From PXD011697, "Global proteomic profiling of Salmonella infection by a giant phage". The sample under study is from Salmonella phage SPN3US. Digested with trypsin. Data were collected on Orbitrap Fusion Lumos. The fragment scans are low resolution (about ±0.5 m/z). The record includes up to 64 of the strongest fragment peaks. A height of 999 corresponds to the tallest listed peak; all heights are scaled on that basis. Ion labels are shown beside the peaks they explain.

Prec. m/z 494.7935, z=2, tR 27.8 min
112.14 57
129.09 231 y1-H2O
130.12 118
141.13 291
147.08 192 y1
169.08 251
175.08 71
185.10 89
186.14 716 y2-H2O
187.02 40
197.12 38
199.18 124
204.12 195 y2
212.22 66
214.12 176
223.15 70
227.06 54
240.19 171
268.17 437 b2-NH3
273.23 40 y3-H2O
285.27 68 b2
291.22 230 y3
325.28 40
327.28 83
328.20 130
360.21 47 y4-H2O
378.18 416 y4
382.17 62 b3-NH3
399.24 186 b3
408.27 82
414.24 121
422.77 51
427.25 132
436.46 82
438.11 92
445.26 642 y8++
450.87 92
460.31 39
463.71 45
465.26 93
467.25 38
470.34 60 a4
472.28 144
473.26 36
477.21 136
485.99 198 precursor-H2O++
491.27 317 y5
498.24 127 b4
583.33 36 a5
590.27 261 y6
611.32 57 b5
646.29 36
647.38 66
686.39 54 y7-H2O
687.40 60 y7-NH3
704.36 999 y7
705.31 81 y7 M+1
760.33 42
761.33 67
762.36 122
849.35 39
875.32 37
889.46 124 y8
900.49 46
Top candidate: VK[Carbamidomethyl]NVLSSGK
Match confidence: 90%
PTMs: carbamidomethylation on K2 | Formula: C42H77N13O14 | Order not shown by the fragments: none